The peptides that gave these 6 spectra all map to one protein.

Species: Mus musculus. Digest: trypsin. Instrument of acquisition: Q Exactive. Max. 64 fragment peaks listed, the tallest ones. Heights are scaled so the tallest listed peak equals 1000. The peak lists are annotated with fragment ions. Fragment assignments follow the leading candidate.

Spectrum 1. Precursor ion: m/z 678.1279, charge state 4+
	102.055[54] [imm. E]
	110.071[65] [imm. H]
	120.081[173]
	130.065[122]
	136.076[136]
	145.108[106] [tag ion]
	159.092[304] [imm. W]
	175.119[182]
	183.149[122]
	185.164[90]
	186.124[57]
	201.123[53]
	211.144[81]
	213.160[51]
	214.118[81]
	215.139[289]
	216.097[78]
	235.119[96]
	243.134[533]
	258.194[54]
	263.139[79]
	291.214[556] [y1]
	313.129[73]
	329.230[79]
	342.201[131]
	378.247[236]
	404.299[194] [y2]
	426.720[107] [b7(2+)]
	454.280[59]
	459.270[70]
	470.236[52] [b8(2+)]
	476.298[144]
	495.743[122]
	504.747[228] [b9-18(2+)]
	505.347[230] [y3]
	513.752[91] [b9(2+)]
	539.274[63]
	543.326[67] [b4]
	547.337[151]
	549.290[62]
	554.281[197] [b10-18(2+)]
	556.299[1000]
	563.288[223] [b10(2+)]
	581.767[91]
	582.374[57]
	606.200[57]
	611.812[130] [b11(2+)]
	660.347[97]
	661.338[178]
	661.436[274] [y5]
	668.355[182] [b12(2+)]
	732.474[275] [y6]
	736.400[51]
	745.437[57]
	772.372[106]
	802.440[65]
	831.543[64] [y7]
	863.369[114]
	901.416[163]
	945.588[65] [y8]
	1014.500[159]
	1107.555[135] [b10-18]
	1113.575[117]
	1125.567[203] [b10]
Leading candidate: (itraq4)-VLGEHGDSSVPIWSGVNVAGVTLK(itraq4)
Estimated confidence: very high, 99%

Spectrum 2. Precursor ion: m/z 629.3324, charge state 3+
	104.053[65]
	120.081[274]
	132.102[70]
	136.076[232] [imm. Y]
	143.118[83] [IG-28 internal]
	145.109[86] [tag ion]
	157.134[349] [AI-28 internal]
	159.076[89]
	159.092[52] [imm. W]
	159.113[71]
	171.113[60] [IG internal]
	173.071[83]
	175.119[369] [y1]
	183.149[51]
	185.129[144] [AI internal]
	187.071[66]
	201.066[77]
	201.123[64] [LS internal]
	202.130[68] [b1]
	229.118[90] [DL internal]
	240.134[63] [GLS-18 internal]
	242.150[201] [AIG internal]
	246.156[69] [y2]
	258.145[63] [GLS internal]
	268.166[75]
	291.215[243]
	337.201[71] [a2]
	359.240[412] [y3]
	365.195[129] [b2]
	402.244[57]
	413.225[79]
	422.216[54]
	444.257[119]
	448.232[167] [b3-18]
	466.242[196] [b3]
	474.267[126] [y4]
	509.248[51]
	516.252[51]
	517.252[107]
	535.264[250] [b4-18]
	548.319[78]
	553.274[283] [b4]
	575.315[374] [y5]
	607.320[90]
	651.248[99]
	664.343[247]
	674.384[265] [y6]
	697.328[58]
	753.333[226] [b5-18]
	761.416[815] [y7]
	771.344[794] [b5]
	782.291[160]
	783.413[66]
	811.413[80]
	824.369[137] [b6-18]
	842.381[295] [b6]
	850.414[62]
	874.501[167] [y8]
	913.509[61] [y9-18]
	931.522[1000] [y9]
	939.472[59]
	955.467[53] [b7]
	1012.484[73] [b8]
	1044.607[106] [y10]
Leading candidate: (itraq4)-GYTSW(diox)AIGLSVTDLAR
Estimated confidence: high, 90%

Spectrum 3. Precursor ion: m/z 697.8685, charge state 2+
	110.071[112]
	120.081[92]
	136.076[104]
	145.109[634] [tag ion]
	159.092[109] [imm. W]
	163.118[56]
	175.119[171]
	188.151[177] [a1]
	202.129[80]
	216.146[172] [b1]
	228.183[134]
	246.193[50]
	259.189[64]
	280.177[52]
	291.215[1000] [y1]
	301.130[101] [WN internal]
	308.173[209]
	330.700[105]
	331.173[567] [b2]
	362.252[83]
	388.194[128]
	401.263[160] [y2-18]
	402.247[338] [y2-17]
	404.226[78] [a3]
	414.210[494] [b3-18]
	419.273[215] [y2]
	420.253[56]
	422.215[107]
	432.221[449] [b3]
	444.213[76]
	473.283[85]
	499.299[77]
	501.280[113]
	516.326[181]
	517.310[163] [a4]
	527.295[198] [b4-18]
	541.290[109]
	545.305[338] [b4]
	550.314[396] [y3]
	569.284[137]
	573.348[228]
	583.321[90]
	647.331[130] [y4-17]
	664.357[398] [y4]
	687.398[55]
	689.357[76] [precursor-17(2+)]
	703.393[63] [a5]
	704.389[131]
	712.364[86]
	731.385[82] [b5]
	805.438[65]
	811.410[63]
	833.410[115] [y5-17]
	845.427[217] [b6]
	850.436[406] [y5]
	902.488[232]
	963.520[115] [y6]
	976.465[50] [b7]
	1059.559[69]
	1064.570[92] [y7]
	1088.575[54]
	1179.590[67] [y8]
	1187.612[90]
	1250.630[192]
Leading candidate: (itraq4)-ADTLWNMQK(itraq4)
Estimated confidence: very high, 99%

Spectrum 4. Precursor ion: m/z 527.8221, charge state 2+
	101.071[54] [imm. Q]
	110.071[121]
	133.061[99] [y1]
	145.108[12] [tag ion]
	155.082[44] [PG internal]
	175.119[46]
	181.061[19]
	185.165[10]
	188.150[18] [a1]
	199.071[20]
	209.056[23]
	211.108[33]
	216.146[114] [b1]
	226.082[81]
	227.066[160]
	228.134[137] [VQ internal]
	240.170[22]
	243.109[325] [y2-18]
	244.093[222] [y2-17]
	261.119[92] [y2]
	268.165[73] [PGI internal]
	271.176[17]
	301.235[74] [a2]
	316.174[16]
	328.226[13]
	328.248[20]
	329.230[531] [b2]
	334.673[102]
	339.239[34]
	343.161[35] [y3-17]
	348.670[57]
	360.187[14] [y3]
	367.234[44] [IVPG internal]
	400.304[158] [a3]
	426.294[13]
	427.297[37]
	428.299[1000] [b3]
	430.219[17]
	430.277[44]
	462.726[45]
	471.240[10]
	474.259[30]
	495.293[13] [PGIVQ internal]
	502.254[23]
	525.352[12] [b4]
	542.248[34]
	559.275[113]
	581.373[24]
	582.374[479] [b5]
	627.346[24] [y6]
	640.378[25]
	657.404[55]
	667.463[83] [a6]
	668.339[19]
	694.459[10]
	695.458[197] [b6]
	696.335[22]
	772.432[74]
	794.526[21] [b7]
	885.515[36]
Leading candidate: (itraq4)-AIVPGIVQN
Estimated confidence: very high, 99%

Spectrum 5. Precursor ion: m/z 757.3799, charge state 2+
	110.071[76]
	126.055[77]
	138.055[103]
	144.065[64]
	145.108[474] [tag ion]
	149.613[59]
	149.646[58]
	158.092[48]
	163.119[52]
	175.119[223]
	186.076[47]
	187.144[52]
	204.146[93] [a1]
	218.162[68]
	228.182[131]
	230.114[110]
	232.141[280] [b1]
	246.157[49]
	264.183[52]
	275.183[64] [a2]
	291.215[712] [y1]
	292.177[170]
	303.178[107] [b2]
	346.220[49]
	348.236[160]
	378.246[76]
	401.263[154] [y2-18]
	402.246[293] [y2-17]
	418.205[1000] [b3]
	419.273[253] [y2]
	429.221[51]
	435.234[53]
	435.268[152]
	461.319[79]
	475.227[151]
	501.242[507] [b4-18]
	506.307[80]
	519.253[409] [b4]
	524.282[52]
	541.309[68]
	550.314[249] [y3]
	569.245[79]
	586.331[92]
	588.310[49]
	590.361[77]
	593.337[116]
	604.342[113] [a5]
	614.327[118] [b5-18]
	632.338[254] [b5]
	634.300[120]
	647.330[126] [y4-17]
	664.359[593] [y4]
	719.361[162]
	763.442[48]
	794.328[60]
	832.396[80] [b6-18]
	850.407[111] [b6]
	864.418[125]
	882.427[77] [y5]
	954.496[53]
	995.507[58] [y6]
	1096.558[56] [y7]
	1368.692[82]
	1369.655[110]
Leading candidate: (itraq4)-SADTLW(diox)NMQK(itraq4)
Estimated confidence: high, 90%

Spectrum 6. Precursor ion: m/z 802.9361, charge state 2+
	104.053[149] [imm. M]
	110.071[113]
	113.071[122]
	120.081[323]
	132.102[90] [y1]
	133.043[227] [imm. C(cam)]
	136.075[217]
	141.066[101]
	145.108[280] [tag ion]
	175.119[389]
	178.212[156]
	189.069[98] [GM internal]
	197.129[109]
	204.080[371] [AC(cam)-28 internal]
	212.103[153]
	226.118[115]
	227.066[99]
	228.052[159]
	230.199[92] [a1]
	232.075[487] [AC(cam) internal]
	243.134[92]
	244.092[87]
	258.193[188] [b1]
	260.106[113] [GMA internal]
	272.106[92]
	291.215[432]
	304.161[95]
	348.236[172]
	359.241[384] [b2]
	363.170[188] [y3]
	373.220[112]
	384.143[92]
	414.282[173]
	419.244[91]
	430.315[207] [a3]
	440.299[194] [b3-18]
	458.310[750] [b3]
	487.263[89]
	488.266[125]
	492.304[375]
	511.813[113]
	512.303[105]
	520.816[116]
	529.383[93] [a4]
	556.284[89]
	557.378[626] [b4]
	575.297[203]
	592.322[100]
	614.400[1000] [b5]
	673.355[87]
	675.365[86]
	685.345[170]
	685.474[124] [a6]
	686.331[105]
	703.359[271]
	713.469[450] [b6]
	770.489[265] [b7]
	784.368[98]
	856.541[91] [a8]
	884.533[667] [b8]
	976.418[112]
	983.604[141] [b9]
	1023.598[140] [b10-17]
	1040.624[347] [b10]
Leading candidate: (itraq4)-ITVVGVGNVGMAC(cam)AI
Estimated confidence: very high, 99%

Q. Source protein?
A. L-lactate dehydrogenase C chain (Ldhc, P00342).

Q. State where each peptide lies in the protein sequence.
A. ITVVGVGNVGMACAI (23-37), AIVPGIVQN (119-127), VLGEHGDSSVPIWSGVNVAGVTLK (189-212), GYTSWAIGLSVTDLAR (246-261), SADTLWNMQK (319-328), ADTLWNMQK (320-328).

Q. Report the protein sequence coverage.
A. Sequence coverage is 22% (74 of 332 residues).